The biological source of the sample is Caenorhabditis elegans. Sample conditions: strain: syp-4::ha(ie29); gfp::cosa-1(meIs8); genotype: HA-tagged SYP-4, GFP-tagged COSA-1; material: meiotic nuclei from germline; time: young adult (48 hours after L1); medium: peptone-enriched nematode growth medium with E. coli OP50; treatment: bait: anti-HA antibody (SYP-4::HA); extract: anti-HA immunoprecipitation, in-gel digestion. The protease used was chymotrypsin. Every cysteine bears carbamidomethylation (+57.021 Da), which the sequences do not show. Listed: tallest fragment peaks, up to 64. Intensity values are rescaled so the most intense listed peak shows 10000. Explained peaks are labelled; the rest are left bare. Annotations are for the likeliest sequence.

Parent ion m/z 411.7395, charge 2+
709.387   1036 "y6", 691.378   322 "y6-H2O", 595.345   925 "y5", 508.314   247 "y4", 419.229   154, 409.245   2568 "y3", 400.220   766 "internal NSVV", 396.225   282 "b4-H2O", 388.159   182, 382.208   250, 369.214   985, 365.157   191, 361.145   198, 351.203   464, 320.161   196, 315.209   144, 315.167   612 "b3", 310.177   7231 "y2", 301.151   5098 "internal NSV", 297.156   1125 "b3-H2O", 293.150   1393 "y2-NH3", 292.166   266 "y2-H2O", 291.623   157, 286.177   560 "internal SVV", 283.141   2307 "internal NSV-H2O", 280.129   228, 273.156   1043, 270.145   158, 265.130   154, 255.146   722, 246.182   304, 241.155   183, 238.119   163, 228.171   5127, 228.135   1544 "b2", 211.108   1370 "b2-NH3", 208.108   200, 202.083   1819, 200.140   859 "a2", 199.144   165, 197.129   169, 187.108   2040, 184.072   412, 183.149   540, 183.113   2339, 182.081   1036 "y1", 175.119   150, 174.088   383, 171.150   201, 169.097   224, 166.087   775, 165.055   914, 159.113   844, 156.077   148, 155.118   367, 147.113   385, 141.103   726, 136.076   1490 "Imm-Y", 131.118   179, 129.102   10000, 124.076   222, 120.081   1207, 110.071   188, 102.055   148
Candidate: INSVVKY
Posterior probability: 99%
PTMs: none; Calculated mass: 821.4647 Da; Precursor mass error: -0.3 ppm; Intensity explained: 46%; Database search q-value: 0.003; From protein: Elongation factor G, mitochondrial (gfm-1, Q9XV52); Location: 308-314; Organism: Caenorhabditis elegans; Order taken from the database: none